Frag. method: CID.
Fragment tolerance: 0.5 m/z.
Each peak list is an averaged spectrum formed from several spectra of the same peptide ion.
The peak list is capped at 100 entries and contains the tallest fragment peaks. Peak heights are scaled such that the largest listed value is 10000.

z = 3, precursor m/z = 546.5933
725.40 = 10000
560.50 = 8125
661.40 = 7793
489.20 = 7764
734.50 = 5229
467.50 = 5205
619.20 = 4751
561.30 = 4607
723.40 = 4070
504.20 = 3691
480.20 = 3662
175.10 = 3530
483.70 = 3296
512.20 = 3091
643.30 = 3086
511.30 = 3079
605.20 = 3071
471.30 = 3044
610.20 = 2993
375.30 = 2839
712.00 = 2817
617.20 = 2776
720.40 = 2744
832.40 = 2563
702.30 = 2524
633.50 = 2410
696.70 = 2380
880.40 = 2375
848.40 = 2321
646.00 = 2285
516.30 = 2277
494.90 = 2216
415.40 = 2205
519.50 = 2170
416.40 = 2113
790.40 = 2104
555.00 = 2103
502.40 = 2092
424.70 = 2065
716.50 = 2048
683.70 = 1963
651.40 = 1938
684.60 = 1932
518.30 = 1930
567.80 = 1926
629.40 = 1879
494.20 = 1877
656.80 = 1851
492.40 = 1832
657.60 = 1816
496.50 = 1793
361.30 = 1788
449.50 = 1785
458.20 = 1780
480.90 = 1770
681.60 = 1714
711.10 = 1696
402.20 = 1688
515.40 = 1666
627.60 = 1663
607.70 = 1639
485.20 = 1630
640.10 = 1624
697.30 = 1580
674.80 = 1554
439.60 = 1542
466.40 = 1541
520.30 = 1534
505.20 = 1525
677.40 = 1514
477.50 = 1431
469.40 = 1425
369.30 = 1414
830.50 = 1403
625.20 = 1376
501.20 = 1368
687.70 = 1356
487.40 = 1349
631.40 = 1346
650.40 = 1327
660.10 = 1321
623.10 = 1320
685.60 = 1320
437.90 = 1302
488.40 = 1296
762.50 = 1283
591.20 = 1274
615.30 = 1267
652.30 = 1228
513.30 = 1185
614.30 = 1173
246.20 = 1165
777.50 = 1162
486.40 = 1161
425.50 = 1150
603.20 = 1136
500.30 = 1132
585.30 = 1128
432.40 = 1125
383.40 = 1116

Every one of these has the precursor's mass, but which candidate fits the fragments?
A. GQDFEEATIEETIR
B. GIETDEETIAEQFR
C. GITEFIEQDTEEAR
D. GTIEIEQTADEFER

Pick C, GITEFIEQDTEEAR. Matches (b and y ions) = 5 for A, 8 for B, 14 for C and 6 for D.

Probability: 99%
Fragment ions: 175.10 -> y1 | 246.20 -> y2 | 375.30 -> y3 | 504.20 -> y4 | 605.20 -> y5 | 720.40 -> y6 | 848.40 -> y7 | 424.70 -> y7(2+) | 489.20 -> y8(2+) | 619.20 -> y10(2+) | 734.50 -> y12(2+) | 661.40 -> b6 | 790.40 -> b7 | 567.80 -> b10(2+) | 723.40 -> b13-H2O(2+) | 505.20 -> y4 13C